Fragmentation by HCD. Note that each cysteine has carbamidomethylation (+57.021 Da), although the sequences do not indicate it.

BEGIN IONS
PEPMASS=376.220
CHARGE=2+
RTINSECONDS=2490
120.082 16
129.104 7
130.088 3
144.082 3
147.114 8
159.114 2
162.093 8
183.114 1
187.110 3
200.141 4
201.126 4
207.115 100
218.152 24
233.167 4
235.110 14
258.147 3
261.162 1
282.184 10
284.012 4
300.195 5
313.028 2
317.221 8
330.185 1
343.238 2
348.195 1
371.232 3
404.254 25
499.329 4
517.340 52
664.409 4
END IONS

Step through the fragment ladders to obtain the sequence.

The precursor is at m/z 376.220, its charge is 2+, and its neutral mass is 750.425 Da.

y ladder (C-terminus first), start = water + proton (19.018):
y1 147.114: +128.096 = K
y2 218.152: +71.038 = A
y3 317.221: +99.069 = V
y4 404.254: +87.033 = S
y5 517.340: +113.086 = L/I
y6 664.409: +147.069 = F
Between the last y ion and the whole peptide (MH+): 87.02 = S

The b-ion series, read from the N-terminus, with a start of 1.007 (one proton):
b2 235.110: +234.103 = a gap consistent with A + Y, or F + S, or H + P
b3 348.195: +113.085 = L/I

The assignment is SFLSVAK, and calculation gives its mass as 750.428 Da. The masses do not tell L from I, so that choice is not read from the ladders.

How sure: 99%
Interpreted peaks: [(147.114, "y1"), (218.152, "y2"), (317.221, "y3"), (404.254, "y4"), (517.340, "y5"), (664.409, "y6"), (235.110, "b2"), (348.195, "b3"), (129.104, "y1-H2O"), (130.088, "y1-NH3"), (200.141, "y2-H2O"), (201.126, "y2-NH3"), (300.195, "y3-NH3"), (499.329, "y5-H2O"), (330.185, "b3-H2O"), (207.115, "a2"), (159.114, "internal-SV-CO"), (187.110, "internal-SV"), (233.167, "internal-FL-CO"), (258.147, "internal-SVA"), (261.162, "internal-FL"), (371.232, "internal-LSVA"), (120.082, "imm. F")]